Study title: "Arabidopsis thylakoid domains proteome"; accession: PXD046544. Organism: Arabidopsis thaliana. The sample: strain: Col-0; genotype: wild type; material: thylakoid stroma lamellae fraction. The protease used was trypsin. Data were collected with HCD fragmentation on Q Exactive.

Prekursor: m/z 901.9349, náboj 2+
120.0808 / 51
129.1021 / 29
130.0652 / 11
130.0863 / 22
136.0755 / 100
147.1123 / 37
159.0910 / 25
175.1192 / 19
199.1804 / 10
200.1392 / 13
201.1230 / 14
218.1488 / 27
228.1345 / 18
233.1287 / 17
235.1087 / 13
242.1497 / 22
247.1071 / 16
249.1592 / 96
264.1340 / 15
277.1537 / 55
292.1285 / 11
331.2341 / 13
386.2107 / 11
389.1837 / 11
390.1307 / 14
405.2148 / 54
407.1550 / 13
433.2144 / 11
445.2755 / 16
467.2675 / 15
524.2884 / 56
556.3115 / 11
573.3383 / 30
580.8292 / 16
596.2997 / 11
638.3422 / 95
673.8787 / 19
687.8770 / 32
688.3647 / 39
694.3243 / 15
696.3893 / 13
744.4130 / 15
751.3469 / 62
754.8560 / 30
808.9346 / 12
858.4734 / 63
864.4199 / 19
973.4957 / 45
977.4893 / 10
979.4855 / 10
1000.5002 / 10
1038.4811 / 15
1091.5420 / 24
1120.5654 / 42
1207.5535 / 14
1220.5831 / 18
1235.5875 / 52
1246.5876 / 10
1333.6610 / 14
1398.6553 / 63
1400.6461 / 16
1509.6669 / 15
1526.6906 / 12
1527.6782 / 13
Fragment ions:
- 136.0755: imm. Y
- 249.1592: a2
- 858.4734: y8
- 1398.6553: y12
- 277.1537: b2
- 405.2148: b3
- 1235.5875: y11
- 120.0808: imm. F
- 973.4957: y9
- 1120.5654: y10
- 688.3647: y6
- 147.1123: y1
- 573.3383: y5
- 754.8560: y13-H2O^2+
- 129.1021: y1-H2O
- 218.1488: y2
- 242.1497: internal LQ
- 130.0863: y1-NH3
- 228.1345: internal NL
- 445.2755: y4
- 264.1340: internal QY-CO
- 1509.6669: y13-NH3
- 201.1230: y2-NH3
- 407.1550: internal QYD
- 331.2341: y3
- 200.1392: y2-H2O
- 1526.6906: y13
- 292.1285: internal QY
- 556.3115: y5-NH3
Interpretation: YLQYDFDGLDQNLAK - confident, 99%
Modifications: none | Theoretical neutral mass: 1801.8523 Da | Mass error: +1.6 ppm | Explained intensity: 59% | Backbone bonds with an ion: 12 of 14 | Order not fixed by the main ion series: Y1-L2, G8-L9